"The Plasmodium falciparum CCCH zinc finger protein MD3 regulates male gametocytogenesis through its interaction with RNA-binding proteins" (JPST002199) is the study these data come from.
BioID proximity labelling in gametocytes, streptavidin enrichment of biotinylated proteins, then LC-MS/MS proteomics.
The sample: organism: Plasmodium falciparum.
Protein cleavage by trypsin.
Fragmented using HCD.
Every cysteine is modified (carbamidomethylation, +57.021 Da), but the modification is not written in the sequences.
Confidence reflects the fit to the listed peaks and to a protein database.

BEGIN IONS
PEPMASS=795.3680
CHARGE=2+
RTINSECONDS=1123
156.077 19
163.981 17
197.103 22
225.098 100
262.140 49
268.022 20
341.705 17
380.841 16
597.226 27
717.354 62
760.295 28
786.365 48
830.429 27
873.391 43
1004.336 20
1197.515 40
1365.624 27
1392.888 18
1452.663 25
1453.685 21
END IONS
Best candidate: HSGNNSYINNNLDK
How sure: highly likely
Formula: C65H100N22O25; Theoretical neutral mass: 1588.7230 Da; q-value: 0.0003; Measured neutral mass: 1588.721 Da; Stretches of unproven order: G3-S6, N9-L12, D13-K14
Annotation:
* 197.103 = a2
* 225.098 = b2
* 262.140 = y2
* 597.226 = b6
* 717.354 = y6
* 760.295 = b7
* 786.365 = p-H2O 2+
* 830.429 = y7
* 873.391 = b8
* 1197.515 = b11-H2O
* 1365.624 = y12
* 1452.663 = y13